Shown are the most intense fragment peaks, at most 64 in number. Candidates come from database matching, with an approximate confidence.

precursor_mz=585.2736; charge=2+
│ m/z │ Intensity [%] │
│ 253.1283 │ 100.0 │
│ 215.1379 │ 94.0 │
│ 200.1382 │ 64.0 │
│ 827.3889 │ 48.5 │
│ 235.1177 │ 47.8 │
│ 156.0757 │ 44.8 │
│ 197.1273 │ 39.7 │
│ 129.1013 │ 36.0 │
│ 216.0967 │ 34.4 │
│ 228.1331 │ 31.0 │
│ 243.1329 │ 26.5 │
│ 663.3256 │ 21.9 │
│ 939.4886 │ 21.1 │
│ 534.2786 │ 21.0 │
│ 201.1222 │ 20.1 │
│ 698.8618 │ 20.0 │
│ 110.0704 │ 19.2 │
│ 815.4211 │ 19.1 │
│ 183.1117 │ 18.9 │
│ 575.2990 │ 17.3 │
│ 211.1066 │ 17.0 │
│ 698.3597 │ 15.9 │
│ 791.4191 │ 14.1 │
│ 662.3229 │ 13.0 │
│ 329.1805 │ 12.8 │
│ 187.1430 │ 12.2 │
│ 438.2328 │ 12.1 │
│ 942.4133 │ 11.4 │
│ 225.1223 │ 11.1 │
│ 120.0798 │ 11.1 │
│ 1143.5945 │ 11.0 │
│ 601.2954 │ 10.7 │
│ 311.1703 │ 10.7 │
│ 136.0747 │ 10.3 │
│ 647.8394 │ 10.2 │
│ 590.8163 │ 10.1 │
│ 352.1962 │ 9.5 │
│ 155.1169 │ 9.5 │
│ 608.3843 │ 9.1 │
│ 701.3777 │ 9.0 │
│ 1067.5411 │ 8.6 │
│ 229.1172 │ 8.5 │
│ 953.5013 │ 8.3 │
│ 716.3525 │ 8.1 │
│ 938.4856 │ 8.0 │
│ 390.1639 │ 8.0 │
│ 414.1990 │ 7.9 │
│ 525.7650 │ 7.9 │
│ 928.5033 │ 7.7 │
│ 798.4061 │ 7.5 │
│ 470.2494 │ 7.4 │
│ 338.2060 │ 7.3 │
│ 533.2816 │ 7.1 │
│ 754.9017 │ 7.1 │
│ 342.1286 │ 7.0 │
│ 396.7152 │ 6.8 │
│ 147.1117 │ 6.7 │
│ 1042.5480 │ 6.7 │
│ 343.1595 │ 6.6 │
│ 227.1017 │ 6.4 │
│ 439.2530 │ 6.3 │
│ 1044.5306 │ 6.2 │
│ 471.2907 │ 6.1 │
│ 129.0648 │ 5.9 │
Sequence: NLDPEYYQK (98%)
Explained intensity: 23% | Bonds covered: 5 of 8 | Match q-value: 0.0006 | Protein match: tRNA dimethylallyltransferase (miaA, A5FE96) | Stretches of unproven order: N1-L2, P4-E5, Y7-Q8
Ions assigned: 129.1013: y1-H2O, 136.0747: Imm-Y, 147.1117: y1, 200.1382: a2, 211.1066: b2-NH3, 228.1331: b2, 343.1595: b3, 414.1990: y6++, 438.2328: y3, 601.2954: y4, 827.3889: y6, 942.4133: y7

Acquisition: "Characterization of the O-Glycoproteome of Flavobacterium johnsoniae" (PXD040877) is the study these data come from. In terms of species, the sample is from Flavobacterium johnsoniae UW101. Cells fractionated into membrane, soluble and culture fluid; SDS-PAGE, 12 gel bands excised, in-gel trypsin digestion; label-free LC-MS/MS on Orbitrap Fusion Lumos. Sample conditions: strain: UW101; material: soluble fraction; extract: SDS-PAGE gel bands, trypsin digest. Proteins were subjected to digestion with trypsin. The mass spectrometer was Orbitrap Fusion Lumos.